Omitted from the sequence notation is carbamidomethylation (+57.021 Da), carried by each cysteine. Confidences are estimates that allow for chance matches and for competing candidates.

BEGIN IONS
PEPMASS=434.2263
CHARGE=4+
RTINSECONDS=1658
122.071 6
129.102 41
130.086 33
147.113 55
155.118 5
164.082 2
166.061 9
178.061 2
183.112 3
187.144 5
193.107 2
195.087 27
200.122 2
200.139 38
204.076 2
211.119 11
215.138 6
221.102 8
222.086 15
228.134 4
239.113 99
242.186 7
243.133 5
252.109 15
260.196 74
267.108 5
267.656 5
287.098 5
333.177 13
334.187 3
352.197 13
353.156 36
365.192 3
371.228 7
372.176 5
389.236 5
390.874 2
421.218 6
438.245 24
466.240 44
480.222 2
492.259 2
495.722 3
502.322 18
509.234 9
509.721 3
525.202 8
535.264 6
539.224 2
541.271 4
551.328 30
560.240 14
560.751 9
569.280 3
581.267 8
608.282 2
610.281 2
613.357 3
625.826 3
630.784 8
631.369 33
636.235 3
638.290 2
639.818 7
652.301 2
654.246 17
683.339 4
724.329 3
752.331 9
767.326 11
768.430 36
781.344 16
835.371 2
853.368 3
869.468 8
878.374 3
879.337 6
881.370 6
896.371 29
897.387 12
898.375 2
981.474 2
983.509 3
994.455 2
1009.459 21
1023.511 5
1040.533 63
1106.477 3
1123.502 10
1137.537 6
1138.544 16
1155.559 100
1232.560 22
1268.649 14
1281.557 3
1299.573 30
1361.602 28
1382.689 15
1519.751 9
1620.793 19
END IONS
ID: ITHNIN(deam)GNTHELEIK
Estimated confidence: 99%
Other possibilities: none
Bonds covered: 14 of 14
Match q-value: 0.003
Marked peaks:
147.113  y1+
260.196  y2+
389.236  y3+
502.322  y4+
631.369  y5+
768.430  y6+
869.468  y7+
983.509  y8+
492.259  y8++
1040.533  y9+
1155.559  y10+
1268.649  y11+
1382.689  y12+
1519.751  y13+
1620.793  y14+
215.138  b2+
352.197  b3+
466.240  b4+
1232.560  b11+
129.102  y1-H2O+
130.086  y1-NH3+
242.186  y2-H2O+
371.228  y3-H2O+
613.357  y5-H2O+
1023.511  y9-NH3+
1138.544  y10-NH3+
569.280  y10-H2O++
625.826  y11-H2O++
683.339  y12-NH3++
334.187  b3-H2O+
187.144  a2+
438.245  a4+
200.139  internal NI-CO
211.119  internal TH-CO
221.102  internal TH-H2O
228.134  internal NI
239.113  internal TH
243.133  internal EL
252.109  internal HN
267.108  internal HE
287.098  internal N(deam)GN
353.156  internal THN
365.192  internal HNI
372.176  internal ELE
480.222  internal HNIN(deam)
509.234  internal HELE

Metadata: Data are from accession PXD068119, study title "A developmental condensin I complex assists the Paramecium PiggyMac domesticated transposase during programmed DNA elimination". Sample origin: Paramecium tetraurelia. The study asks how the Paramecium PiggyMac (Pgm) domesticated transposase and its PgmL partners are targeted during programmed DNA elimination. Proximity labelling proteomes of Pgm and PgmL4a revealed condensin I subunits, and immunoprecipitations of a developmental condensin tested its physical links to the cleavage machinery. Proteolysis was carried out with trypsin. Recorded on timsTOF Pro 2.